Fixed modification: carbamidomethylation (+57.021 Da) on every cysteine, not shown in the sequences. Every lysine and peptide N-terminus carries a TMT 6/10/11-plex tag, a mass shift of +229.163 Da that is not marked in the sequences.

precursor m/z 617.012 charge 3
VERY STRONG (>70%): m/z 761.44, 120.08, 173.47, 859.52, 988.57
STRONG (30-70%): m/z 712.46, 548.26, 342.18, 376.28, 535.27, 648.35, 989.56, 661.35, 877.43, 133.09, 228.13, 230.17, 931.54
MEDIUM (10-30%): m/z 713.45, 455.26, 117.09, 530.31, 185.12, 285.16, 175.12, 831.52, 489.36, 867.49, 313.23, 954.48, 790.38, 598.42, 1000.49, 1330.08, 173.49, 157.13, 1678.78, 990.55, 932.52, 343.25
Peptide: IIAAGGFLSEIGGVCR (99%)
Modified residues: only the fixed ones; Molecular formula: C79[13C]4H138N21[15N]O23S; Matched intensity: 36%; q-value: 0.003; Measured neutral mass: 1848.014 Da
Ion assignments: immonium F = 120.08, b7 = 859.52, b6 = 712.46, y5 = 548.26, y6 = 661.35, y8 = 877.43, int. IGG = 228.13, cleaved tag = 230.17, y1 = 175.12, y7 = 790.38, b4 = 598.42, b1 = 343.25

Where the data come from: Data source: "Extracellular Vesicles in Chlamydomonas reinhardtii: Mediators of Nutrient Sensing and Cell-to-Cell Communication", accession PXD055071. Biological source: Chlamydomonas reinhardtii. The proteins underwent trypsin digestion. Instrument: Orbitrap Fusion; fragmentation: HCD.